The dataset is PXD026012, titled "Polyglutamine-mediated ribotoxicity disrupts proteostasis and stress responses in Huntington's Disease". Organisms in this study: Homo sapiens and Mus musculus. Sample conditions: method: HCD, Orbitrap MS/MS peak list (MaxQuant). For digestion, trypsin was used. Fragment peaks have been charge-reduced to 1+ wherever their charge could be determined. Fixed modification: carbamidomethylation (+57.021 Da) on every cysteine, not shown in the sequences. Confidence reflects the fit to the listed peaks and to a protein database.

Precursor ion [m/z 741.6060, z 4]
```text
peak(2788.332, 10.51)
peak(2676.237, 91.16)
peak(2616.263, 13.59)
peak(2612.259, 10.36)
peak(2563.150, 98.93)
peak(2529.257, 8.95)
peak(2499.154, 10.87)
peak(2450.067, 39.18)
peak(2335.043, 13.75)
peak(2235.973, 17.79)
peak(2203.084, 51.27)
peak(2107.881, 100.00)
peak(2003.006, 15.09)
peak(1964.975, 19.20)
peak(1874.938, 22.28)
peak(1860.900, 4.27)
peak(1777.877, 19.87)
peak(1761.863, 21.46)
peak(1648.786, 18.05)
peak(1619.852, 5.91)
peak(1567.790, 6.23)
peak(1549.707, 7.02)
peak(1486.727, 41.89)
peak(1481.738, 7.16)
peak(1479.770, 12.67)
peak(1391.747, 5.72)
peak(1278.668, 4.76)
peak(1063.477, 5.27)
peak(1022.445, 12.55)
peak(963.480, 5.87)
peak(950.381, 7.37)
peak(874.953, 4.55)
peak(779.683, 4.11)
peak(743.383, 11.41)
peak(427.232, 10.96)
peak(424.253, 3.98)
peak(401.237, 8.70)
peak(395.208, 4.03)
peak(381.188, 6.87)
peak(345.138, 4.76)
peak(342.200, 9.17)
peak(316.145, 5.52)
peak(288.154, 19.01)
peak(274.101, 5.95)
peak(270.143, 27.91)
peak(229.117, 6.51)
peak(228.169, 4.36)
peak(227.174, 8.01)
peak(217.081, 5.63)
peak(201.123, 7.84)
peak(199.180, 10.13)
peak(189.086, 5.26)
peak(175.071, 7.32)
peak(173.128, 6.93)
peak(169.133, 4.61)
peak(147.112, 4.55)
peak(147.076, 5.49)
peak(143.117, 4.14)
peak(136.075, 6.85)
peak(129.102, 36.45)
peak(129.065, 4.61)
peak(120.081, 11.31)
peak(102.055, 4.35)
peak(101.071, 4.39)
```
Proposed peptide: SSILLDVKPWDDETDM(+15.99)TK(+68.03)LEECVR (0.25)
Interpreted peaks:
102.055: imm E
147.076: a2
173.128: SI-CO internal
175.071: b2
189.086: TD-CO internal
199.180: IL-CO internal
201.123: SI internal
217.081: TD internal
227.174: IL internal
228.169: VK internal
229.117: LD internal
270.143: b3-H2O
288.154: b3
342.200: LLD internal
401.237: b4
2107.881: y16
2235.973: y17
2335.043: y18
2450.067: y19
2499.154: y20-CH4SO
2563.150: y20
2676.237: y21